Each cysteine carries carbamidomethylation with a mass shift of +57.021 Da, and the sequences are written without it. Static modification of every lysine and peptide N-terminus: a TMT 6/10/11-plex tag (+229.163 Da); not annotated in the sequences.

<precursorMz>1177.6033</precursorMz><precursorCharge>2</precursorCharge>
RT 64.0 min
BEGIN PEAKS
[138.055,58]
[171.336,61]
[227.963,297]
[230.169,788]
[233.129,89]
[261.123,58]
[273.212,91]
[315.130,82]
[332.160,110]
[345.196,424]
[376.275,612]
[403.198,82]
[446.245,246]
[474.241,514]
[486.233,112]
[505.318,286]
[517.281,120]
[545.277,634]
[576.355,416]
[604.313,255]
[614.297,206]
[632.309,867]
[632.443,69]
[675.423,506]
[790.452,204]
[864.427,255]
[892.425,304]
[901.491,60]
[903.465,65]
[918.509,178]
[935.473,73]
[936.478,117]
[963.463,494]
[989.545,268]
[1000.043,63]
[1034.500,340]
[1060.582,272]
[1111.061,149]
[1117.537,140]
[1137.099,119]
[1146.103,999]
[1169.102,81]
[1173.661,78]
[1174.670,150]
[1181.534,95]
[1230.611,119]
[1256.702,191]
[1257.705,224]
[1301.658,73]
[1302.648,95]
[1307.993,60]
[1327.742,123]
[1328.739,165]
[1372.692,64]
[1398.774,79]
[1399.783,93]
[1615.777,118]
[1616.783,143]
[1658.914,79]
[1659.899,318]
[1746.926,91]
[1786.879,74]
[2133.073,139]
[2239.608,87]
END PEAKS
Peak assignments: tag ion (230.17) | int PY-CO (233.13) | int PY (261.12) | int AQD (315.13) | int PYA (332.16) | b1 (345.20) | y1 (376.28) | int PYAA (403.20) | a2 (446.25) | b2 (474.24) | y2 (505.32) | a3 (517.28) | b3 (545.28) | y3 (576.36) | a4 (604.31) | b4-H2O (614.30) | b4 (632.31) | y4 (675.42) | y5 (790.45) | a6 (864.43) | b6 (892.43) | y6-NH3 (901.49) | y6 (918.51) | a7 (935.47) | b7 (963.46) | y7 (989.55) | b8 (1034.50) | y8 (1060.58) | b9-CH4SO (1117.54) | y9 (1173.66) | b9 (1181.53) | y10-CH4SO (1256.70) | y10-CH4SO iso1 (1257.71) | b11-CH4SO (1301.66) | y11-CH4SO (1327.74) | y11-CH4SO iso1 (1328.74) | b12-CH4SO (1372.69) | y12-CH4SO (1398.77) | y12-CH4SO iso1 (1399.78) | b14-CH4SO (1615.78) | b14-CH4SO iso1 (1616.78)
Candidates: {"DEASPYAAM[+15.9949]LAAQDVAEK": "confident"}
Modified residues: oxidation on M9
Formula: C96[13C]8H166N22[15N]2O35S
Calculated monoisotopic mass: 2353.1877 Da
Share of listed intensity explained: 75%
Cleavages seen: 16 of 17
Measured neutral mass: 2353.192 Da

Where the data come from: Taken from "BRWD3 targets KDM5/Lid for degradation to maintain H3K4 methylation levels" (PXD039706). Taxon: Drosophila melanogaster. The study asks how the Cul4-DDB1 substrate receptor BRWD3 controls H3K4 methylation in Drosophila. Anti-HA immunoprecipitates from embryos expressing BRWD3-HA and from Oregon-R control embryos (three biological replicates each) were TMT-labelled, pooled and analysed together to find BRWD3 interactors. Sample conditions: material: embryos; time: 18-24 h after egg laying; extract: anti-HA immunoprecipitation; mixed conditions: BRWD3-HA IP and Oregon-R control IP, 3 replicates each. Proteolytic enzyme: trypsin. Recorded with HCD fragmentation (instrument: Orbitrap Fusion).